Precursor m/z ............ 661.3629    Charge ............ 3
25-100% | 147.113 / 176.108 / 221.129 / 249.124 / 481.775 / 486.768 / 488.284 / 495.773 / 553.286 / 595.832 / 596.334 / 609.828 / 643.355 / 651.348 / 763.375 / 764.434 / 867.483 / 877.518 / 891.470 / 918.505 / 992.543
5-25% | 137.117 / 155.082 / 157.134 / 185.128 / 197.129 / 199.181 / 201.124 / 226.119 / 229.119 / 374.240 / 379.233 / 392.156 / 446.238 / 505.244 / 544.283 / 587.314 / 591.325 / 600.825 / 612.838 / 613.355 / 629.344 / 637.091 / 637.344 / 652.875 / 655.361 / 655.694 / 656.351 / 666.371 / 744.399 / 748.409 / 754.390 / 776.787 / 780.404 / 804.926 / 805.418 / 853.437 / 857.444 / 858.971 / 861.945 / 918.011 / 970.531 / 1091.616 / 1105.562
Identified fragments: 147.113 -> y1+ | 374.240 -> y3+ | 488.284 -> y4+ | 651.348 -> y5+ | 764.434 -> y6+ | 877.518 -> y7+ | 992.543 -> y8+ | 1091.616 -> y9+ | 867.483 -> y15++ | 918.011 -> y16++ | 249.124 -> b2+ | 591.325 -> b5+ | 763.375 -> b7+ | 891.470 -> b8+ | 446.238 -> b8++ | 495.773 -> b9++ | 1105.562 -> b10+ | 553.286 -> b10++ | 609.828 -> b11++ | 666.371 -> b12++ | 804.926 -> b14++ | 861.945 -> b15++ | 858.971 -> y15-NH3++ | 486.768 -> b9-H2O++ | 544.283 -> b10-H2O++ | 600.825 -> b11-H2O++ | 853.437 -> b15-NH3++ | 221.129 -> a2+ | 655.361 -> precursor-H2O+++ | 201.124 -> internal DI-CO | 229.119 -> internal DI | 392.156 -> internal YNN | 505.244 -> internal LYNN | 655.694 -> precursor-H2O+++ isotope
Rank 1: FTSVRGDKVDILYNNIK
Confidence: 99%
Other contenders: nothing close
PTMs: none | Monoisotopic mass: 1981.0633 Da | Share of listed intensity explained: 71% | Bonds covered: 13 of 16 | Source protein: FACT complex subunit SPT16 (SUPT16H, Q9Y5B9) | Species: Homo sapiens | Neutral mass: 1981.067 Da

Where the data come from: This one is from Homo sapiens. The sample: strain: U2OS; material: cells; time: 2 h; extract: TiO2 phosphopeptide enrichment; method: SILAC; Q Exactive; fraction: TiO2 round 2, SCX fraction 05. Digest: trypsin. Precursor fragmentation: HCD.